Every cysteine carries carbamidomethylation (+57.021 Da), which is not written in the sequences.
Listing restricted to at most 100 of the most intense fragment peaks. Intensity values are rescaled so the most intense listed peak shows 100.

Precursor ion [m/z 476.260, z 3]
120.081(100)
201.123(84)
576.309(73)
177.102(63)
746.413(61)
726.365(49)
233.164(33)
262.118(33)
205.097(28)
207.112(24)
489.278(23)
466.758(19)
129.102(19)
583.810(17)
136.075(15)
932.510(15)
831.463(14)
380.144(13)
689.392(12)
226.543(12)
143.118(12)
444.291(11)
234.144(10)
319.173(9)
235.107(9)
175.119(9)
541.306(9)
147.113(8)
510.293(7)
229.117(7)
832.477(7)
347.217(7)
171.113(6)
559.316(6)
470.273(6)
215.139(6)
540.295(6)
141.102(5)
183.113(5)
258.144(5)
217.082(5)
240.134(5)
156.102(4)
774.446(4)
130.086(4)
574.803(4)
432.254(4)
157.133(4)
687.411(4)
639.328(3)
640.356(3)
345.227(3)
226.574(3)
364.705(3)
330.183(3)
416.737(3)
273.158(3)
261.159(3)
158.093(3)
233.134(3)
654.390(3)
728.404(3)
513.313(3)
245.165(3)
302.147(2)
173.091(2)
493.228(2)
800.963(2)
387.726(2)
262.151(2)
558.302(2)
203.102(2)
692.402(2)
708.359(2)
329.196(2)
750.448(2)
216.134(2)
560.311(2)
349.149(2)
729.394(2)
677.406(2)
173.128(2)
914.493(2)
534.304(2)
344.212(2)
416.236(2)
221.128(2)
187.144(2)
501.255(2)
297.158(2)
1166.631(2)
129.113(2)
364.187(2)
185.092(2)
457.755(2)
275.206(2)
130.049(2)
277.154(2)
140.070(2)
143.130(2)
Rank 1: FISFTGSKDVGLR [high]
PTMs: none
Elemental formula: C65H103N17O19
Monoisotopic mass: 1425.7616 Da
Intensity explained: 28%
Backbone bonds with an ion: 11 of 12
Protein match: L-glutamate gamma-semialdehyde dehydrogenase (Ferpe_1995, H9UEV0)
Protein positions: 261-273
Labelled peaks: immonium F (120.08), immonium R (129.11), y(1)-NH3 (158.09), y(1) (175.12), a(2) (233.16), b(2) (261.16), b(3)-H2O (330.18), y(6)^2+ (344.21), y(3) (345.23), y(7)^2+ (387.73), y(8)^2+ (416.24), y(4) (444.29), y(9)-H2O^2+ (457.76), y(9)^2+ (466.76), y(10)^2+ (540.30), y(5)-H2O (541.31), y(5) (559.32), y(11)-H2O^2+ (574.80), y(11)^2+ (583.81), y(12)^2+ (640.36), y(6) (687.41), y(7) (774.45), y(8) (831.46), y(9)-H2O (914.49), y(9) (932.51), y(11) (1166.63)

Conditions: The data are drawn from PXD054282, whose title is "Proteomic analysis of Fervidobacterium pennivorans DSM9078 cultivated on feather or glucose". The sample was prepared from Fervidobacterium pennivorans DSM 9078. Recorded for this sample: strain: DSM 9078; genome: CP003260. Cleavage enzyme: trypsin. The experiment used Orbitrap Exploris 480 as its mass spectrometer.